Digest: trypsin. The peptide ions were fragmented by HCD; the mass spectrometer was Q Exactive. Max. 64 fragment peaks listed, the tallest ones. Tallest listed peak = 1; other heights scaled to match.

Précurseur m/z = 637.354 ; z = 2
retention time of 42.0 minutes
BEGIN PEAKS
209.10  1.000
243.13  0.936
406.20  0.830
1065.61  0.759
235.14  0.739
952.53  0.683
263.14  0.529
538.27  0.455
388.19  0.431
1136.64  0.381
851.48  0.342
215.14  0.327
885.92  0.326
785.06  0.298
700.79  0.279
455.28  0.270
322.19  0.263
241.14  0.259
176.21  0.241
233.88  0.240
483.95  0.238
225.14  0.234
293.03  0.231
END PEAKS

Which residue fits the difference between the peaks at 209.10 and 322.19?
The peaks are 113.09 apart, matching leucine or isoleucine (L/I) with residue mass 113.08.

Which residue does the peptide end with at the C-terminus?
Arginine, i.e. R.

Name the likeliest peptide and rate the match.
* HAITTIVPHER 99%

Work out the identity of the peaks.
538.27 -> y(4) | 851.48 -> y(7) | 952.53 -> y(8) | 1065.61 -> y(9) | 1136.64 -> y(10) | 209.10 -> b(2) | 322.19 -> b(3)

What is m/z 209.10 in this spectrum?
The peak at m/z 209.10 is assigned to b(2), which represents the first 2 residues (HA), charge 1+.

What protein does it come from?
RNA-binding protein Hfq (hfq, O66512), residues 56 to 66.